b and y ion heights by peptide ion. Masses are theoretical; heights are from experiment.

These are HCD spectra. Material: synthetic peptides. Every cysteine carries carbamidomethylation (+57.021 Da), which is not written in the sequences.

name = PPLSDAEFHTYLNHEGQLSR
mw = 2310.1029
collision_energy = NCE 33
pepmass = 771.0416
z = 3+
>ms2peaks
- (175.12 30%) y1+
- (195.11 15%) b2+
- (262.15 15%) y2+
- (308.20 10%) b3+
- (375.24 5%) y3+
- (413.71 25%) y7++
- (470.73 10%) y8++
- (497.74 50%) b9++
- (510.26 25%) b5+
- (527.28 5%) y9++
- (548.26 65%) b10++
- (560.32 95%) y5+
- (629.79 20%) b11++
- (659.33 20%) y11++
- (686.33 20%) b12++
- (689.36 80%) y6+
- (710.34 40%) b7+
- (727.86 20%) y12++
- (743.35 10%) b13++
- (801.39 20%) y13++
- (826.42 100%) y7+
- (857.40 55%) b8+
- (901.43 20%) y15++
- (940.46 80%) y8+
- (994.46 60%) b9+
- (1002.46 50%) y17++
- (1053.54 50%) y9+
- (1059.01 20%) y18++
- (1107.53 30%) y19++
- (1216.61 50%) y10+
- (1317.65 35%) y11+

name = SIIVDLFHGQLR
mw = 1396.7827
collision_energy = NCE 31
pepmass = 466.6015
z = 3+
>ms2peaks
- (175.12 12%) y1+
- (201.12 60%) b2+
- (288.20 5%) y2+
- (305.67 43%) y5++
- (314.21 5%) b3+
- (379.21 25%) y6++
- (413.28 9%) b4+
- (416.26 5%) y3+
- (435.75 26%) y7++
- (473.28 69%) y4+
- (493.26 69%) y8++
- (542.80 76%) y9++
- (599.34 58%) y10++
- (610.34 100%) y5+
- (612.34 5%) b11++
- (757.41 61%) y6+
- (870.49 19%) y7+
- (985.52 71%) y8+
- (1084.59 8%) y9+

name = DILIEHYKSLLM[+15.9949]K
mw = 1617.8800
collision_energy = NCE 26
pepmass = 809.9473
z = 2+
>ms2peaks
- (147.11 14%) y1+
- (229.12 57%) b2+
- (294.15 50%) y2+
- (342.20 100%) b3+
- (407.23 14%) y3+
- (455.29 21%) b4+
- (582.81 29%) y9++
- (584.33 14%) b5+
- (607.35 36%) y5+
- (639.35 50%) y10++
- (695.89 71%) y11++
- (721.39 29%) b6+
- (735.44 29%) y6+
- (736.89 36%) b12++
- (752.43 57%) y12++
- (884.45 21%) b7+
- (898.51 36%) y7+
- (1035.57 57%) y8+
- (1164.61 50%) y9+
- (1212.66 14%) b10+
- (1277.69 14%) y10+
- (1325.75 36%) b11+

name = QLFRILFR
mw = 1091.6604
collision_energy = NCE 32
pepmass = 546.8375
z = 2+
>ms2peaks
- (175.12 100%) y1+
- (435.27 8%) y3+
- (545.32 15%) b4+
- (548.36 10%) y4+
- (658.40 40%) b5+
- (771.49 47%) b6+
- (918.56 35%) b7+

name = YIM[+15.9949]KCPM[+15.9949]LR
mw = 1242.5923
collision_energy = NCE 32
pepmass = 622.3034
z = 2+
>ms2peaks
- (175.12 30%) y1+
- (277.15 49%) b2+
- (288.20 6%) y2+
- (410.71 18%) y6++
- (424.19 37%) b3+
- (484.23 91%) y7++
- (532.29 81%) y4+
- (540.77 31%) y8++
- (692.32 100%) y5+
- (712.32 11%) b5+
- (820.42 95%) y6+
- (967.45 46%) y7+

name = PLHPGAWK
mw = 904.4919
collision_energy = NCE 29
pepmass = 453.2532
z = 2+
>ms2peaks
- (147.11 29%) y1+
- (211.14 10%) b2+
- (279.66 3%) y5++
- (333.19 10%) y2+
- (348.18 34%) y6++
- (404.23 5%) y3+
- (404.73 5%) y7++
- (461.25 13%) y4+
- (558.30 100%) y5+
- (573.31 8%) b6+
- (695.36 31%) y6+
- (759.39 7%) b7+
- (808.45 8%) y7+

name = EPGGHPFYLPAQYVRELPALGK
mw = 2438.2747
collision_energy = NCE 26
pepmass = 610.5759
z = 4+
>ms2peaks
- (204.13 2%) y2+
- (481.28 34%) y13+++
- (485.31 2%) y5+
- (518.97 2%) y14+++
- (637.37 5%) y11++
- (672.89 6%) y12++
- (721.41 100%) y13++
- (738.40 3%) y20+++
- (777.95 3%) y14++
- (859.49 1%) y15++

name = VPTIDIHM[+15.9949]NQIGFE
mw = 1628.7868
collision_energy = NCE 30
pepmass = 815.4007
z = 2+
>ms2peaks
- (148.06 30%) y1+
- (197.13 26%) b2+
- (295.13 43%) y2+
- (298.18 19%) b3+
- (352.15 15%) y3+
- (411.26 4%) b4+
- (462.24 3%) b8++
- (465.23 17%) y4+
- (519.26 15%) b9++
- (526.29 14%) b5+
- (583.29 100%) b10++
- (593.29 2%) y5+
- (639.37 5%) b6+
- (639.83 18%) b11++
- (668.34 29%) b12++
- (741.87 3%) b13++
- (765.87 15%) y13++
- (776.43 11%) b7+
- (854.37 3%) y7+
- (923.47 6%) b8+
- (991.43 11%) y8+
- (1037.51 11%) b9+
- (1104.51 6%) y9+
- (1165.57 25%) b10+
- (1219.54 12%) y10+
- (1278.65 15%) b11+
- (1332.63 4%) y11+
- (1335.67 13%) b12+
- (1433.67 8%) y12+

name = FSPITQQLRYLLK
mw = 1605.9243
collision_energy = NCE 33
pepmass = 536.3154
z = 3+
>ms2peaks
- (147.11 21%) y1+
- (235.11 25%) b2+
- (260.20 13%) y2+
- (373.28 2%) y3+
- (467.30 1%) y7++
- (531.33 6%) y8++
- (536.34 3%) y4+
- (581.85 88%) y9++
- (638.39 43%) y10++
- (686.92 100%) y11++
- (692.45 5%) y5+
- (730.44 16%) y12++
- (805.53 5%) y6+
- (933.59 6%) y7+
- (1061.65 5%) y8+
- (1162.69 14%) y9+
- (1275.78 2%) y10+

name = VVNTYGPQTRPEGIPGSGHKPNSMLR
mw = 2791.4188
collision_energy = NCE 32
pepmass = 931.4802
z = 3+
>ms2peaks
- (175.12 13%) y1+
- (199.14 28%) b2+
- (313.19 14%) b3+
- (414.23 13%) b4+
- (491.77 5%) y8++
- (563.79 4%) y10++
- (640.83 62%) y12++
- (700.35 4%) b13++
- (717.37 72%) y6+
- (838.93 5%) y16++
- (845.47 15%) y7+
- (859.43 5%) b8+
- (916.98 6%) y17++
- (974.49 4%) b19++
- (1038.53 14%) b20++
- (1039.55 12%) y9+
- (1080.06 33%) y20++
- (1108.57 100%) y21++
- (1116.58 4%) b10+
- (1183.60 8%) y11+
- (1190.10 45%) y22++
- (1240.63 22%) y23++
- (1280.65 28%) y12+
- (1297.65 53%) y24++
- (1347.18 5%) y25++
- (1512.78 17%) b14+

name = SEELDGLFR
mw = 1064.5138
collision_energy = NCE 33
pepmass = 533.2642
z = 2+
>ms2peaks
- (175.12 13%) y1+
- (217.08 100%) b2+
- (322.19 19%) y2+
- (346.12 40%) b3+
- (360.71 1%) y6++
- (435.27 6%) y3+
- (459.21 2%) b4+
- (492.29 80%) y4+
- (607.32 85%) y5+
- (720.40 62%) y6+
- (849.45 84%) y7+
- (978.49 2%) y8+

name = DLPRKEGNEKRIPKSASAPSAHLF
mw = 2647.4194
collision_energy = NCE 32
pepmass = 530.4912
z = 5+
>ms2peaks
- (166.09 18%) y1+
- (229.12 16%) b2+
- (279.17 16%) y2+
- (336.18 100%) y6++
- (371.70 4%) y7++
- (416.23 16%) y3+
- (487.27 8%) y4+
- (537.31 7%) y15+++
- (554.65 14%) b14+++
- (574.30 33%) y5+
- (583.66 8%) b15+++
- (607.34 23%) b16+++
- (636.35 20%) b17+++
- (637.35 6%) y18+++
- (660.03 54%) b18+++
- (662.36 6%) b11++
- (663.36 11%) y13++
- (671.35 73%) y6+
- (718.90 4%) b12++
- (721.39 6%) b20+++
- (739.41 8%) b6+
- (742.39 7%) y7+
- (745.07 7%) b21+++
- (796.43 4%) b7+
- (829.42 6%) y8+
- (831.48 6%) b14++
- (910.51 4%) b16++